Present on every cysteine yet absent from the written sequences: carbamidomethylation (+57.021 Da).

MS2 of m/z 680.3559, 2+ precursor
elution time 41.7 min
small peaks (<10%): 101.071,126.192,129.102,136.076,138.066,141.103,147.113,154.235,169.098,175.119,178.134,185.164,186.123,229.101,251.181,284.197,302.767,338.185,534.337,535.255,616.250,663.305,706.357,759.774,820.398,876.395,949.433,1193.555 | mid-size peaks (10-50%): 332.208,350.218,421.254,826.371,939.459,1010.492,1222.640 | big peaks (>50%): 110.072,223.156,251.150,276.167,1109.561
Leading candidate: HLVALYQGSDTR
Confidence: 0.99
Formula: C59H94N18O19; Calculated mass: 1358.6943 Da; Backbone bonds with an ion: 9 of 11; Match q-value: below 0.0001; Protein: alpha-glucosidase (CD98hc, A0A0B4KGE4); Stretches of unproven order: G8-D10
Matched peaks:
101.07 → imm(Q)
110.07 → imm(H)
136.08 → imm(Y)
175.12 → y1
223.16 → a2
251.15 → b2
276.17 → y2
284.20 → int. LVA
332.21 → b3-18
350.22 → b3
421.25 → b4
534.34 → b5
535.26 → y5
663.31 → y6
826.37 → y7
939.46 → y8
1010.49 → y9
1109.56 → y10
1222.64 → y11
Probable second peptide in the scan: APMIENPNYQGK, charge 2, m/z 681.33; its peaks: y1 147.11, b2 169.10, y6 706.36, y7 820.40, y8 949.43, y10 1193.56

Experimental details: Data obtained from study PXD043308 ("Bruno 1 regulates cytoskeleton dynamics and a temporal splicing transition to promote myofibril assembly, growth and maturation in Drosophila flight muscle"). Material from Drosophila melanogaster was analysed. Sample conditions: material: flight muscle. The proteins underwent trypsin digestion. Note that the data were acquired on Q Exactive HF with HCD fragmentation.